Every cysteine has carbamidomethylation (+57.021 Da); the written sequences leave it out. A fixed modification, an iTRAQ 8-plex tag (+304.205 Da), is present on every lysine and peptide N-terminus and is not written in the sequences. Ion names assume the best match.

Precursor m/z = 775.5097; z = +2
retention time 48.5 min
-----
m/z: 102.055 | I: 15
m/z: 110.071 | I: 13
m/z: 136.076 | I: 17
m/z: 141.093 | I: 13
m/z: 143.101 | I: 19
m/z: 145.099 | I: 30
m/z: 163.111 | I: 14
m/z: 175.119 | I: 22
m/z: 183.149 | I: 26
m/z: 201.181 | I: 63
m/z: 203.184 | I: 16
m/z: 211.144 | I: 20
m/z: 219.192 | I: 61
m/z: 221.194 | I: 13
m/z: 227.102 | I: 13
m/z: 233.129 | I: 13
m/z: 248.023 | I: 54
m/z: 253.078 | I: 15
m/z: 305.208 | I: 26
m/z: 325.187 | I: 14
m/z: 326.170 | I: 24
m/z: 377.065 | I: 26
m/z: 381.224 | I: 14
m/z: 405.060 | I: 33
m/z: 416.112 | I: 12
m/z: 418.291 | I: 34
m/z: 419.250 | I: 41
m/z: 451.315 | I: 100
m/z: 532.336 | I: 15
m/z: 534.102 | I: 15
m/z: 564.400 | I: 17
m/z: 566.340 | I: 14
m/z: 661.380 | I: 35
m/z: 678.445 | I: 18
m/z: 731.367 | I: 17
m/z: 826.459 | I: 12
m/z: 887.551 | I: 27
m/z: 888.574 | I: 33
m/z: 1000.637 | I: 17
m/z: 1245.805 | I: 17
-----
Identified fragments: 451.315: y_1 +K; 419.250: b_1 +N; 532.336: b_2 +I; 661.380: b_3 +E; 887.551: b_5 +LI; 1000.637: b_6 +L; 102.055: immonium E; 305.208: tag ion
Putative peptide: NIELILVK
Estimated probability: 98%
Elemental formula: C58[13C]14H128N16[15N]2O18
Explained intensity: 28%
Backbone bonds with an ion: 6 of 7
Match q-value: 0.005
Protein: p23 (G8EEE0)
Residues: 77-84
Precursor neutral mass: 1549.005 Da

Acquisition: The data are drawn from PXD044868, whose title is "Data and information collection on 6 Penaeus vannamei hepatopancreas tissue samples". This sample is of Penaeus vannamei origin. The sample: material: hepatopancreas; treatment: white spot syndrome virus infection; time: 12 h post infection. Peptides were generated by digestion with trypsin. Which instrument? Q Exactive HF.